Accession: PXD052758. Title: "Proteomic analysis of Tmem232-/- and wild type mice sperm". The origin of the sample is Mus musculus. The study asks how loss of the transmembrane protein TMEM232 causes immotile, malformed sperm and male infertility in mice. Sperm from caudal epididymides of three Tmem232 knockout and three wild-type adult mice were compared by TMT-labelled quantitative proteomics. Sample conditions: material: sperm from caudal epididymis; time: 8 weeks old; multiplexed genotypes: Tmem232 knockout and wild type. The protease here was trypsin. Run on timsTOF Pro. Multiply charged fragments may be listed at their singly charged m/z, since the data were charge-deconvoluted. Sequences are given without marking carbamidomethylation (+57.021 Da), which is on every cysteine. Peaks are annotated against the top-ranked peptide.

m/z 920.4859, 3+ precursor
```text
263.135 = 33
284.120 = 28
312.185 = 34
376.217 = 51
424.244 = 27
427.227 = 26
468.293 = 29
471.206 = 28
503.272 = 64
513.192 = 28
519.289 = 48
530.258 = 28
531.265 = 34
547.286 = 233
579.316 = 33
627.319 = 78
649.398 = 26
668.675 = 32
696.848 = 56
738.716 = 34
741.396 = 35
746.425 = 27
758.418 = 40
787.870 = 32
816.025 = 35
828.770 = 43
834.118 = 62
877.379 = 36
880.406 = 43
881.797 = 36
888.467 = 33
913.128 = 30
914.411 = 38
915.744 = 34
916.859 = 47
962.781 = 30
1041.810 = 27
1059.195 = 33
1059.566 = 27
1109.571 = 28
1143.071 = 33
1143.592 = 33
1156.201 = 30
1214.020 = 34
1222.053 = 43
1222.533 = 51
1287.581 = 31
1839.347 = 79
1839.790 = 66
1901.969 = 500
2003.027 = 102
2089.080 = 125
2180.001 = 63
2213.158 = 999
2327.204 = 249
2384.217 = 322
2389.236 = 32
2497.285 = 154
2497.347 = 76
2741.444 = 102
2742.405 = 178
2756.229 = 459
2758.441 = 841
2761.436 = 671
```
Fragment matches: -
Candidate: no confident match
Precursor neutral mass: 2758.436 Da